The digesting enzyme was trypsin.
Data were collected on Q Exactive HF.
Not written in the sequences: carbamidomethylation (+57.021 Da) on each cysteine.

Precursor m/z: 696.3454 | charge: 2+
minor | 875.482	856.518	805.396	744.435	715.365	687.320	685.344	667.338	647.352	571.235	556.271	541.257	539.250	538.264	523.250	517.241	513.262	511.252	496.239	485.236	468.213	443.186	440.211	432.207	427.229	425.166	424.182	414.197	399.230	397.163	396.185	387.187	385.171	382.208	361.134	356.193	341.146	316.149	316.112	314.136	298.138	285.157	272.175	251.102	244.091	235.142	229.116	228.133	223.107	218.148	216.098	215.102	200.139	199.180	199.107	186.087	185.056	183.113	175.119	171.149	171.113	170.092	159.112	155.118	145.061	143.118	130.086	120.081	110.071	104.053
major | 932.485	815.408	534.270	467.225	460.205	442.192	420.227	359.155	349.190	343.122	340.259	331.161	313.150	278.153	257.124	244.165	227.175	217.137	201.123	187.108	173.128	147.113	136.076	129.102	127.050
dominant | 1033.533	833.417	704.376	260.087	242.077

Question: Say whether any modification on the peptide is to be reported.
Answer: No, none to report.

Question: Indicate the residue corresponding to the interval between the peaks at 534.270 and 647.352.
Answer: The gap amounts to 113.082; the matching residue is leucine or isoleucine (L/I) at residue mass 113.084.

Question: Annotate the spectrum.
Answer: b3-H2O = 242.077, b3 = 260.087, y8 = 833.417, y10 = 1033.533, y7 = 704.376, y9 = 932.485, internal DV-CO = 187.108, y5 = 534.270, a4 = 331.161, internal VT-CO = 173.128, internal VT = 201.123, y1 = 147.113, y1-H2O = 129.102, y4 = 420.227, y3 = 349.190, y2 = 278.153, b2-H2O = 127.050, b5-H2O = 442.192, b5 = 460.205, internal NAA = 257.124, b4 = 359.155, y8-H2O = 815.408, internal VT-H2O = 183.113, y1-NH3 = 130.086, internal EGIN = 414.197, immonium M = 104.053, internal GINA = 356.193, internal NA = 186.087, internal DVT-H2O = 298.138, y6 = 647.352, internal DVT = 316.149, internal GIN = 285.157, b6-H2O = 541.257, b2 = 145.061, internal GI = 171.113, internal DV = 215.102, internal VE = 229.116, a5 = 432.207, y5-NH3 = 517.241, internal GI-CO = 143.118, internal TVEG = 387.187, internal IN-CO = 200.139, b4-H2O = 341.146, internal IN = 228.133

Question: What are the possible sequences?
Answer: GSDVTVEGINAAMK
Estimated confidence: 0.99

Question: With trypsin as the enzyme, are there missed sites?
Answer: No missed sites.

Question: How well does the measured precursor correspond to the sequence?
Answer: Using the theoretical m/z of 696.3454, one obtains an error of 0.0 ppm.